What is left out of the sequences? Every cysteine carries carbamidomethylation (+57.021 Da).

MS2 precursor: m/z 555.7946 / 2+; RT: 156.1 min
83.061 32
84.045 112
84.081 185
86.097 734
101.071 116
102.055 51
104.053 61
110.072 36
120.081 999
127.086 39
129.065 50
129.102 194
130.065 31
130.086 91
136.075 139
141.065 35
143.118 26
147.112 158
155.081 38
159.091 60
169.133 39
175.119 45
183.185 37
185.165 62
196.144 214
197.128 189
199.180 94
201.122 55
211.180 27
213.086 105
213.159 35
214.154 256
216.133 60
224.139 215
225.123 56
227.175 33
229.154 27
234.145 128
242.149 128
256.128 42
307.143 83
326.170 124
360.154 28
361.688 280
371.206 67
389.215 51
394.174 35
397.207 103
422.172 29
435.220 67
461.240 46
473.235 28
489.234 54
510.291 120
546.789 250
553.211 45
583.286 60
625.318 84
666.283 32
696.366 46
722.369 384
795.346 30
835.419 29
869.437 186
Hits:
1. QLFPDLYSK [99%]
Calculated monoisotopic mass: 1109.5757 Da
Error: -1.0 ppm
Source protein: 5' exonuclease Apollo (DCLRE1B, Q9H816)
Position in protein: 399-407
Taxon: Homo sapiens
Order not fixed by the main ion series: Q1-L2
Fragment ions: 84.05 is immonium Q-NH3; 84.08 is immonium K-NH3; 86.10 is immonium L/I; 101.07 is a1; 120.08 is immonium F; 129.10 is y1-H2O; 130.09 is y1-NH3; 136.08 is immonium Y; 147.11 is y1; 213.09 is int(PD); 214.15 is a2; 216.13 is y2-H2O; 224.14 is b2-H2O; 225.12 is b2-NH3; 234.15 is y2; 242.15 is b2; 326.17 is int(PDL); 360.15 is int(FPD); 361.69 is y6²⁺; 371.21 is b3-H2O; 389.22 is b3; 397.21 is y3; 435.22 is y7²⁺; 473.24 is int(LFPD); 489.23 is int(PDLY); 510.29 is y4; 546.79 is prec-H2O²⁺; 583.29 is b5-H2O; 625.32 is y5; 696.37 is b6-H2O; 722.37 is y6; 869.44 is y7

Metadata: Source species: Homo sapiens. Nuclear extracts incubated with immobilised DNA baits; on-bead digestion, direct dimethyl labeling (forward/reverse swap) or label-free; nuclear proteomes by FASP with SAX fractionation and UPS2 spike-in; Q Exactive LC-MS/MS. Sample conditions: strain: K562; treatment: none (nuclear proteome); extract: nuclear extract, FASP digest; method: label-free, SAX fractionation; fraction: SAX pH 8. Enzyme used for proteolysis: trypsin. Fragmentation was carried out by HCD.